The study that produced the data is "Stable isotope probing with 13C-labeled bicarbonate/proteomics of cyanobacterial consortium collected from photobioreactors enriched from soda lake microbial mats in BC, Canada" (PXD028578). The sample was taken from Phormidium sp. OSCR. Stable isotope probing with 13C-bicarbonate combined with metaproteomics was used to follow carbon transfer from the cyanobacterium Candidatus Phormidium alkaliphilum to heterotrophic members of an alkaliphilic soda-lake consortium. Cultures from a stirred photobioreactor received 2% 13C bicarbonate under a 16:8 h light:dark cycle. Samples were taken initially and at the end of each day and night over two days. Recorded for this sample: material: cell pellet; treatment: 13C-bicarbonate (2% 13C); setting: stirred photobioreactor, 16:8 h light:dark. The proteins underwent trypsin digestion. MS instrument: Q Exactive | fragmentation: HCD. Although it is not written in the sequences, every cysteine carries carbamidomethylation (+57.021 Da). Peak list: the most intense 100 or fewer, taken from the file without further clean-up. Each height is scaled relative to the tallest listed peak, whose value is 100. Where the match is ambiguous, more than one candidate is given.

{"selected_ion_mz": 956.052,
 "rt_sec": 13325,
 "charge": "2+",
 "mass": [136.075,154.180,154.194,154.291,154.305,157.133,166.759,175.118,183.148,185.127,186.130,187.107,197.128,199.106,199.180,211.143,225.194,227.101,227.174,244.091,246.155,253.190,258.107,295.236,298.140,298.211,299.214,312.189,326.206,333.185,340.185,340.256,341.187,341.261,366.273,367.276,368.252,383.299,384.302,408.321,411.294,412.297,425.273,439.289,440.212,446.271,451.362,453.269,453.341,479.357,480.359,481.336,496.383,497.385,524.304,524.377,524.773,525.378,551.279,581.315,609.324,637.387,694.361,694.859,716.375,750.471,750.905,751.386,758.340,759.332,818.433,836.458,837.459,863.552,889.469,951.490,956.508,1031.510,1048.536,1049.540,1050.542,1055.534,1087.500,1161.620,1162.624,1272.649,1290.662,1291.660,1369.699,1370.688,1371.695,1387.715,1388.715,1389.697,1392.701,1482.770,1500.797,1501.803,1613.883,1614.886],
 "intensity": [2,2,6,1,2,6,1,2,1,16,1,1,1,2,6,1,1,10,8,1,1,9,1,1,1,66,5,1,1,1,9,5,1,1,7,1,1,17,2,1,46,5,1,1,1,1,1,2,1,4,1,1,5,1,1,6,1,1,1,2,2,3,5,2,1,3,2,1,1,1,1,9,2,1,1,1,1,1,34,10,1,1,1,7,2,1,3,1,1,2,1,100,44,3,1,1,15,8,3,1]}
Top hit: ALLILPELPDNIYLSAR (prob. 0.99)
Theoretical neutral mass: 1910.0877 Da; Intensity explained: 89%; Stretches of unproven order: A1-L2, N11-Y13
Assigned peaks:
m/z 136.08: imm(Y)
m/z 157.13: a2
m/z 175.12: y1
m/z 183.15: int. LP-CO
m/z 185.13: b2
m/z 186.13: b2 M+1
m/z 199.11: int. PE-CO
m/z 199.18: int. LL-CO
m/z 211.14: int. LP
m/z 227.10: int. PE
m/z 227.17: int. LL
m/z 246.16: y2
m/z 298.21: b3
m/z 299.21: b3 M+1
m/z 333.19: y3
m/z 340.19: int. LPE
m/z 340.26: int. LLI
m/z 341.19: int. LPE M+1
m/z 341.26: int. LLI M+1
m/z 383.30: a4
m/z 384.30: a4 M+1
m/z 411.29: b4
m/z 412.30: b4 M+1
m/z 440.21: int. LPDN
m/z 446.27: y4
m/z 453.27: int. ILPE
m/z 453.34: int. LLIL
m/z 496.38: a5
m/z 497.39: a5 M+1
m/z 524.38: b5
m/z 524.77: y9²⁺
m/z 525.38: b5 M+1
m/z 581.32: y10²⁺
m/z 694.36: y12²⁺
m/z 694.86: y12²⁺ M+1
m/z 750.47: b7
m/z 750.91: y13²⁺
m/z 836.46: y7
m/z 837.46: y7 M+1
m/z 863.55: b8
m/z 951.49: y8
m/z 1031.51: y9-NH3
m/z 1048.54: y9
m/z 1049.54: y9 M+1
m/z 1050.54: y9 M+2
m/z 1161.62: y10
m/z 1162.62: y10 M+1
m/z 1272.65: y11-H2O
m/z 1290.66: y11
m/z 1291.66: y11 M+1
m/z 1369.70: y12-H2O
m/z 1370.69: y12-NH3
m/z 1371.70: y12-NH3 M+1
m/z 1387.72: y12
m/z 1388.72: y12 M+1
m/z 1500.80: y13
m/z 1501.80: y13 M+1
m/z 1613.88: y14
m/z 1614.89: y14 M+1